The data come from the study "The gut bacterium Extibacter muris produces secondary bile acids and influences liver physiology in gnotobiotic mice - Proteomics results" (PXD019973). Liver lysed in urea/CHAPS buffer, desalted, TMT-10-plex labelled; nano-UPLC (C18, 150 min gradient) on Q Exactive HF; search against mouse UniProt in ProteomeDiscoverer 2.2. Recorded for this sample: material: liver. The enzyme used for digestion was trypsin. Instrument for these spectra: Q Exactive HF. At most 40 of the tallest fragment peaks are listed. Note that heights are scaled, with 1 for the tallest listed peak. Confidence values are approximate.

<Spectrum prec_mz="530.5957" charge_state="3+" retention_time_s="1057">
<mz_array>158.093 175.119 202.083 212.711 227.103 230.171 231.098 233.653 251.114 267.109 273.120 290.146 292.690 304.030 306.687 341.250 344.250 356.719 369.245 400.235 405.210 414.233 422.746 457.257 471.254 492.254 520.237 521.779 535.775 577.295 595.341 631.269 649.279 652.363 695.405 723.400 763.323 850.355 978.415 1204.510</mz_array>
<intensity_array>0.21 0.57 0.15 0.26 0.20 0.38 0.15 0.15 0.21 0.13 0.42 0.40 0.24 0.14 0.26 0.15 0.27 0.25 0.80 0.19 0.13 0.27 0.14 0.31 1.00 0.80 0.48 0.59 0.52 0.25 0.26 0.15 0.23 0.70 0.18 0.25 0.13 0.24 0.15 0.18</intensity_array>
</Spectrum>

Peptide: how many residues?
It has 12 residues.

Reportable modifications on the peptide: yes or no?
Yes. Modification list: a TMT 6/10/11-plex tag on the N-terminus.

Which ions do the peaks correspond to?
* 290.146 = y2
* 520.237 = y4
* 649.279 = y5
* 763.323 = y6
* 850.355 = y7
* 978.415 = y9
* 1204.510 = y11
* 306.687 = b3++
* 414.233 = b6++
* 471.254 = b7++
* 535.775 = b8++
* 273.120 = y2-NH3
* 631.269 = y5-H2O
* 233.653 = b2-NH3++
* 595.341 = b3-NH3
* 652.363 = b4-NH3
* 723.400 = b5-NH3
* 577.295 = b9-H2O++
* 202.083 = SN internal
* 227.103 = PE internal
* 231.098 = ET internal
* 230.171 = intact tag

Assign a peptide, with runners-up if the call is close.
{"[TMT6plex]-RPEGASNETERD": "99%"}

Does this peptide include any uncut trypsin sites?
Yes: after R11 (1 in all).

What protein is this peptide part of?
Peroxisomal membrane protein PEX14 (Pex14, Q9R0A0), residues 365 to 376.

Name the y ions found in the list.
y2, y4, y5, y6, y7, y9 and y11.

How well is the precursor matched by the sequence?
Calculation gives m/z 530.5954, hence an error of +0.5 ppm.